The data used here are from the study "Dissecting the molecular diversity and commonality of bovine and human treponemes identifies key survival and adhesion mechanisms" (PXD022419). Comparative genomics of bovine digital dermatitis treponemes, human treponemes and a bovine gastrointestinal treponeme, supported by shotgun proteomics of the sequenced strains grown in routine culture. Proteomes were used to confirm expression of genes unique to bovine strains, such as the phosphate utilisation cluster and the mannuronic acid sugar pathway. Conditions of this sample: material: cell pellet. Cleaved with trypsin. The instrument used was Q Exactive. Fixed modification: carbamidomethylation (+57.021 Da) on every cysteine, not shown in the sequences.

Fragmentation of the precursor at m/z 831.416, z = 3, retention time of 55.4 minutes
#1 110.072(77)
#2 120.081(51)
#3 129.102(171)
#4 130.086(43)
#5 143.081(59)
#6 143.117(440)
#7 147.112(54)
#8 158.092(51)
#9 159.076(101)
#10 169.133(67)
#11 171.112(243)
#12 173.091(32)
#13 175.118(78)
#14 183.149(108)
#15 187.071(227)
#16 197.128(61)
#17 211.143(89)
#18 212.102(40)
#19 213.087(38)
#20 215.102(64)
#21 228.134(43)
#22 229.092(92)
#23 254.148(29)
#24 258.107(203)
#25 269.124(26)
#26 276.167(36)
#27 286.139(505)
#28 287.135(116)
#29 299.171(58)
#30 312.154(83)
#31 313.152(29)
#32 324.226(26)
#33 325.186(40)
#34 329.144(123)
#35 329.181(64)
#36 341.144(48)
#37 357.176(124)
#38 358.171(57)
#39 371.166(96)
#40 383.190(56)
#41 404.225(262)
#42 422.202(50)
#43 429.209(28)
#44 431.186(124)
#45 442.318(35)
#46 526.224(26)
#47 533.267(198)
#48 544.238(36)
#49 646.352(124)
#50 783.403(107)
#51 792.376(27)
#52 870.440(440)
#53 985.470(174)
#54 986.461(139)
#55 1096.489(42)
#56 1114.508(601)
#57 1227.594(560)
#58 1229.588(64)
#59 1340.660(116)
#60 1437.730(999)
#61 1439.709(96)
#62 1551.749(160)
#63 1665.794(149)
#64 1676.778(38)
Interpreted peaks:
175.118 y1
276.167 y2
404.225 y4
533.267 y5
646.352 y6
783.403 y7
870.440 y8
985.470 y9
1114.508 y10
1227.594 y11
1437.730 y13
171.112 b2
286.139 b3
357.176 b4
158.092 y1-NH3
1096.489 y10-H2O
143.117 a2
329.181 a4
143.081 internal AA
159.076 internal DA-CO
173.091 internal AT
183.149 internal PL-CO
187.071 internal DA
211.143 internal PL
212.102 internal NP
215.102 internal VD
228.134 internal IN
229.092 internal NN
258.107 internal DAA
269.124 internal ATN-H2O
287.135 internal ATN
299.171 internal NAI
324.226 internal PLL
325.186 internal NPL
358.171 internal AATN
110.072 imm(H)
Sequence: AVDAATNAINNPLLEDSHIEGATR
Reliability: 0.99
Other possibilities: none in contention
Modified residues: none | Molecular formula: C104H170N32O39 | Calculated mass: 2491.2303 Da | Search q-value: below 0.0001 | Protein match: Cell division protein FtsZ (ftsZ, A0AA87NPE4) | Protein positions: 242-265 | Precursor neutral mass: 2491.226 Da | Stretches of unproven order: A1-V2, A5-N11, P12-L13, G21-A22